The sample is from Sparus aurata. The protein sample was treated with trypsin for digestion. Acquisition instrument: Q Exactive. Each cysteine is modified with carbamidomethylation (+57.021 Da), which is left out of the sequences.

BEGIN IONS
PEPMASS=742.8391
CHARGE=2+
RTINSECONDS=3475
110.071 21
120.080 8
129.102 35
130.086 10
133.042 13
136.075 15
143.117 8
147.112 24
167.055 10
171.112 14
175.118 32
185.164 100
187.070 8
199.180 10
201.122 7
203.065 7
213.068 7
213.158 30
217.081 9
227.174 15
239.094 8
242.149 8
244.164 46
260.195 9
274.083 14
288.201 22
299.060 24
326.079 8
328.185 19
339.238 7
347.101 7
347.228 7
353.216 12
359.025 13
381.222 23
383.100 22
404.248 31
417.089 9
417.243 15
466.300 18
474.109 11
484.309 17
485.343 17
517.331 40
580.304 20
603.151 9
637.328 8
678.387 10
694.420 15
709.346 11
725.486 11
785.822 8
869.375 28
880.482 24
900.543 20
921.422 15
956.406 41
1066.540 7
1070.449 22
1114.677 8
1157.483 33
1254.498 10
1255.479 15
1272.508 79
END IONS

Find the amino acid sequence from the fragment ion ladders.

Charge 2+ and m/z 742.8391 put the neutral mass of the precursor at 1483.664 Da.

y fragments, read from the C-terminus, starting with one water and one proton (19.018):
y1 175.118: +156.100 = R
y2 288.201: +113.083 = L/I
y3 417.243: +129.042 = E
y4 580.304: +163.061 = Y
y5 709.346: +129.042 = E
y6 869.375: +160.029 = C(+57.02)
y7 956.406: +87.031 = S
y8 1070.449: +114.043 = N
y9 1157.483: +87.034 = S
y10 1272.508: +115.025 = D
The gap from the last y ion to the whole peptide (MH+) is 212.16, which corresponds to a gap (could be L/I + V, in either order)

We read the b series from the N-terminus, starting from a proton (1.007):
b2 213.158: +212.151 = a gap (could be L/I + V, in either order)
b3 328.185: +115.027 = D

Sequence with mass gaps: [212.151]DSNSCEYELR. Read L as L or I.

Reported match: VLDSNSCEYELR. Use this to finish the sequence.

Gap 212.151 -> VL (212.152)
The whole peptide comes to 1483.661 Da, against 1483.664 measured.

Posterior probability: 99%
What each peak is:
133.042 → immonium C(cam)
136.075 → immonium Y
175.118 → y(1)+
185.164 → a(2)+
203.065 → int. DS
213.158 → b(2)+
288.201 → y(2)+
328.185 → b(3)+
417.243 → y(3)+
580.304 → y(4)+
709.346 → y(5)+
869.375 → y(6)+
956.406 → y(7)+
1070.449 → y(8)+
1157.483 → y(9)+
1254.498 → y(10)-H2O+
1255.479 → y(10)-NH3+
1272.508 → y(10)+